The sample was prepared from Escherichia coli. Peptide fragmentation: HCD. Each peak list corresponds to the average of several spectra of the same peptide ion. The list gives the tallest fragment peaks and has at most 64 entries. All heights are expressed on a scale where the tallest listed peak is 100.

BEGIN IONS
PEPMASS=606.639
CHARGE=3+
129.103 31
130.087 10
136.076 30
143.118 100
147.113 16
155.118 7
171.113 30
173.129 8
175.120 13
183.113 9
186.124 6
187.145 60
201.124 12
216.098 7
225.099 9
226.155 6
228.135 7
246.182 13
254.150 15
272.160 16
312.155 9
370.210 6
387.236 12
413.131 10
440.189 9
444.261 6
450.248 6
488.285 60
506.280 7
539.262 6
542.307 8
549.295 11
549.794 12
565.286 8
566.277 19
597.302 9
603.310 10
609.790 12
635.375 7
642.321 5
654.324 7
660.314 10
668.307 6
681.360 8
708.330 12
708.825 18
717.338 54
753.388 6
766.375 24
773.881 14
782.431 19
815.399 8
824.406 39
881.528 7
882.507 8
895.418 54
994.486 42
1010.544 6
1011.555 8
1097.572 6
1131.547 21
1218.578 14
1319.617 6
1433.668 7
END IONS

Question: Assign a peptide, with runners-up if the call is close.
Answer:
- GITINTSHVEYDTPTR[Methyl] - good

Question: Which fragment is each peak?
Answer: 143.118 a2, 488.285 y4, 717.338 y12²⁺, 895.418 y7, 994.486 y8, 171.113 b2, 136.076 Y immonium, 766.375 y6, 1131.547 y9, 566.277 y9²⁺, 708.825 y12-NH3²⁺, 272.160 b3, 254.150 b3-H2O, 773.881 y13²⁺, 1218.578 y10, 609.790 y10²⁺, 387.236 y3, 708.330 y12-H2O²⁺, 660.314 y11²⁺, 603.310 y5, 440.189 int NTSH, 225.099 int SH, 815.399 b15²⁺, 1433.668 y12, 216.098 int NT, 228.135 int IN, 1319.617 y11, 370.210 y3-NH3

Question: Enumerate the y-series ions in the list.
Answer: y3, y4, y5, y6, y7, y8, y9, y10, y11, y12 and y13.